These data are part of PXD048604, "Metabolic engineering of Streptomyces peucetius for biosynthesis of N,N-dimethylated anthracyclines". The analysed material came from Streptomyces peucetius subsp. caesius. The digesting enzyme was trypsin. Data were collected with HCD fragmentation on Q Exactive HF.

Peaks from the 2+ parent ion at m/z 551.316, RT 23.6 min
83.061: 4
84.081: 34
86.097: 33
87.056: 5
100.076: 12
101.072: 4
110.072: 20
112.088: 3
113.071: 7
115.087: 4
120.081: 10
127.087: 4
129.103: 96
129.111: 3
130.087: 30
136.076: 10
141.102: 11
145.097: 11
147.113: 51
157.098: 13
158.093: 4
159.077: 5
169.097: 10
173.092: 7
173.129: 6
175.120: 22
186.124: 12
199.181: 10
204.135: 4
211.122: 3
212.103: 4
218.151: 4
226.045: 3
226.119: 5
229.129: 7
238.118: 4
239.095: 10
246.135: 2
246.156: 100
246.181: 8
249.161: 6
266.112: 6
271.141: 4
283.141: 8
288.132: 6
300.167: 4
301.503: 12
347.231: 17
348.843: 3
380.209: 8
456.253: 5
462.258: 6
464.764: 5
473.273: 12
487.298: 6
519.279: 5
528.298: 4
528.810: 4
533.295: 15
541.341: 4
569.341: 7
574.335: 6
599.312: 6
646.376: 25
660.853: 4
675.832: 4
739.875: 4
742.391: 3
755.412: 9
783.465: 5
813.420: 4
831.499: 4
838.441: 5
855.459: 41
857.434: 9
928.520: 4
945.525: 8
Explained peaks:
147.113,y1+
246.181,y2+
347.231,y3+
462.258,y4+
533.295,y5+
646.376,y6+
831.499,y7+
945.525,y8+
473.273,y8++
157.098,b2+
271.141,b3+
456.253,b4+
569.341,b5+
755.412,b7+
130.087,y1-NH3+
928.520,y8-NH3+
464.764,y8-NH3++
838.441,b8-H2O+
129.103,a2+
300.167,NK(cam) internal
84.081,immonium K-NH3
86.097,immonium L/I
87.056,immonium N
Best candidate: GVNK(cam)LADTVK, good, 90%
PTMs: carbamidomethylation on K4; Calculated mass: 1100.6190 Da; Explained intensity: 45%; Backbone bonds with an ion: 8 of 9; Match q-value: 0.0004; Source protein: Chaperonin GroEL (groL, A0ABY6IDB0); Residues: 18-27; Taxon: Streptomyces peucetius; Precursor neutral mass: 1100.617 Da; Stretches of unproven order: G1-V2